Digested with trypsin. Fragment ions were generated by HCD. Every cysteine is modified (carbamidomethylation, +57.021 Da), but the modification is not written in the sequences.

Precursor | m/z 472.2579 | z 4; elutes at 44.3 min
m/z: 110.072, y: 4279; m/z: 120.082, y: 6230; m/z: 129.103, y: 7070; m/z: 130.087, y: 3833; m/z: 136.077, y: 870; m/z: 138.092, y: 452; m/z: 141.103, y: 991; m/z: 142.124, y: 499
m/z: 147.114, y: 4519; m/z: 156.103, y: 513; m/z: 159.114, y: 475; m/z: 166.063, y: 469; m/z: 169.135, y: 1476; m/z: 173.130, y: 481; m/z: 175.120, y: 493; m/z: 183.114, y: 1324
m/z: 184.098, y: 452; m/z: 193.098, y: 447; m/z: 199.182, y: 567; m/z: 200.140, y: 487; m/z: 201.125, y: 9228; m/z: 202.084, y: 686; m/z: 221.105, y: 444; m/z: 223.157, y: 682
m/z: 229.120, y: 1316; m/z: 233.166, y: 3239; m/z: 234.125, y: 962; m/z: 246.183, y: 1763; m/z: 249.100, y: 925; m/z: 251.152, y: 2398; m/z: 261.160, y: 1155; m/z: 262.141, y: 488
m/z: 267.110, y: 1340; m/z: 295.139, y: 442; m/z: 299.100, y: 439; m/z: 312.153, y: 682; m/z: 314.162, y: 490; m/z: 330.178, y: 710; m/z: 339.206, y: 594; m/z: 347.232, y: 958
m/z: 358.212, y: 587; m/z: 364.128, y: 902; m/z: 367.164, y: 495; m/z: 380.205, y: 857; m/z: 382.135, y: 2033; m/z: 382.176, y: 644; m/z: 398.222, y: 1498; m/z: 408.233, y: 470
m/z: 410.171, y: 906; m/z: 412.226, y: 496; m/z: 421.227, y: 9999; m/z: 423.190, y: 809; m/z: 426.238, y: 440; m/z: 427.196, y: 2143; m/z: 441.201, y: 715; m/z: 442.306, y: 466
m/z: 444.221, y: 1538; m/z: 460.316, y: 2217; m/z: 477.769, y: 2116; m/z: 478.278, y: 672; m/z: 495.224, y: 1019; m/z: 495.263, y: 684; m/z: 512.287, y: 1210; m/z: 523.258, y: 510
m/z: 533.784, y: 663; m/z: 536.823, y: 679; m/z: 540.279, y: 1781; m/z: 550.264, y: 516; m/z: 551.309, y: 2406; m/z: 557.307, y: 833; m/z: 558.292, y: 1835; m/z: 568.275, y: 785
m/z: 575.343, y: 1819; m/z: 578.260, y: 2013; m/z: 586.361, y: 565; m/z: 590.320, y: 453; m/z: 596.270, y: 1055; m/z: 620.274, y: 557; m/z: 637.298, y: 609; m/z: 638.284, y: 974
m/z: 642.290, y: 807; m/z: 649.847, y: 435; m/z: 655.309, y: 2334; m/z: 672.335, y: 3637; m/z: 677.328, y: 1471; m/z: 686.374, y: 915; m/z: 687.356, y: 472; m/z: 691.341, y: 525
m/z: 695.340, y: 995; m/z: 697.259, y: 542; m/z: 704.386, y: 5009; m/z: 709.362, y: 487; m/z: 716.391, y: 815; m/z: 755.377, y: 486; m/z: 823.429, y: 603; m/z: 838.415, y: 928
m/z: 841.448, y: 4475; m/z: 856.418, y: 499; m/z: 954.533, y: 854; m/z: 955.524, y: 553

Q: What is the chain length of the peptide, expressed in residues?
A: 16 residues in total.

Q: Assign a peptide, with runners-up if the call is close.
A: DLKSNNIFLHEDLTVK, secure, 99%

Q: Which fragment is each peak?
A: 147.11 -> y1 | 246.18 -> y2 | 347.23 -> y3 | 460.32 -> y4 | 575.34 -> y5 | 704.39 -> y6 | 841.45 -> y7 | 421.23 -> y7++ | 954.53 -> y8 | 477.77 -> y8++ | 551.31 -> y9++ | 229.12 -> b2 | 558.29 -> b5 | 672.34 -> b6 | 129.10 -> y1-H2O | 130.09 -> y1-NH3 | 442.31 -> y4-H2O | 686.37 -> y6-H2O | 687.36 -> y6-NH3 | 823.43 -> y7-H2O | 412.23 -> y7-H2O++ | 339.21 -> b3-H2O | 426.24 -> b4-H2O | 540.28 -> b5-H2O | 655.31 -> b6-NH3 | 201.13 -> a2 | 202.08 -> SN internal | 223.16 -> LH-CO internal | 233.17 -> IF-CO internal | 249.10 -> HE-H2O internal | 251.15 -> LH internal | 261.16 -> IF internal | 267.11 -> HE internal | 330.18 -> KSN internal | 398.22 -> FLH internal | 444.22 -> KSNN internal | 495.22 -> LHED internal | 110.07 -> imm. H | 120.08 -> imm. F

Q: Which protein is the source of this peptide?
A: Serine/threonine-protein kinase B-raf (BRAF, P15056), residues 576 to 591.

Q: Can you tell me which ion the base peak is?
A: For m/z 421.227, the assignment is y7++: the last 7 residues (HEDLTVK), charge 2+.

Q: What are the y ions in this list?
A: y1, y2, y3, y4, y5, y6, y7, y8 and y9.

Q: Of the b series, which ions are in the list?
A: b2, b5 and b6.